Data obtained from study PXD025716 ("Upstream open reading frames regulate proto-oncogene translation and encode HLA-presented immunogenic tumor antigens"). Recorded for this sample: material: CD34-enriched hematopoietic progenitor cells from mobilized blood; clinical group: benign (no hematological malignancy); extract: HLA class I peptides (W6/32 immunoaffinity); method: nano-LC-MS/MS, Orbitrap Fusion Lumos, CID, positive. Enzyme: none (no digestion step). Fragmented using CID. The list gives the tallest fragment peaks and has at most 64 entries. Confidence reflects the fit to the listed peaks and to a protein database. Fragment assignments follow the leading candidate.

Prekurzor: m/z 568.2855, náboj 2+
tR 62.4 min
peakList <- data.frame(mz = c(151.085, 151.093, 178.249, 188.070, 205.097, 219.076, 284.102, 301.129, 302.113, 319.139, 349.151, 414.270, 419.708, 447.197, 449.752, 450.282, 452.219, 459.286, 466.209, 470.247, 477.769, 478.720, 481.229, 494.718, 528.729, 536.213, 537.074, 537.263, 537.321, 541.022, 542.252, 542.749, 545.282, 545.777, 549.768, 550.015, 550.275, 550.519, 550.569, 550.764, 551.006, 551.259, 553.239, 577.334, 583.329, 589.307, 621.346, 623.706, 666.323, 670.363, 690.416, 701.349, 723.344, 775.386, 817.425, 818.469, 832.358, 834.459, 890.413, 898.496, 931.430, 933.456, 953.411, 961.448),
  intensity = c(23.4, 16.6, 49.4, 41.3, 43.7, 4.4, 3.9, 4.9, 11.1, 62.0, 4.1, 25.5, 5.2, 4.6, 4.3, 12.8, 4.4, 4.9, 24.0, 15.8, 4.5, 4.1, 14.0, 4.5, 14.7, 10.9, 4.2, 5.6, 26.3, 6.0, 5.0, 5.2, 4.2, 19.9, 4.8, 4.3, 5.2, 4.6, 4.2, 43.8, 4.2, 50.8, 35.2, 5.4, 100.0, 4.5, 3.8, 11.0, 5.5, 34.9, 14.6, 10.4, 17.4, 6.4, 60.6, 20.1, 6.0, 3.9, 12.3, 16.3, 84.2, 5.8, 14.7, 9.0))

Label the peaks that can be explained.
y1 +W = 205.10 | y2 +N = 319.14 | y3 +F = 466.21 | y4 +S = 553.24 | y5 +I = 666.32 | b4 = 470.25 | b5 +I = 583.33 | b6 +S = 670.36 | b7 +F = 817.43 | y2-H2O = 301.13 | y2-NH3 = 302.11 | y4-NH3 = 536.21 | y7-H2O = 890.41 | y8-H2O = 961.45 | internal-SFN = 349.15

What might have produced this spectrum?
RANQISFNW
Confidence: almost certain
Further peaks fit a co-eluting peptide: KVSVYLQNW, 2+, precursor 568.81. Ions: b4 = 414.27 | y3 = 447.20 | b5 = 577.33 | b6 = 690.42 | y5 = 723.34 | b7 = 818.47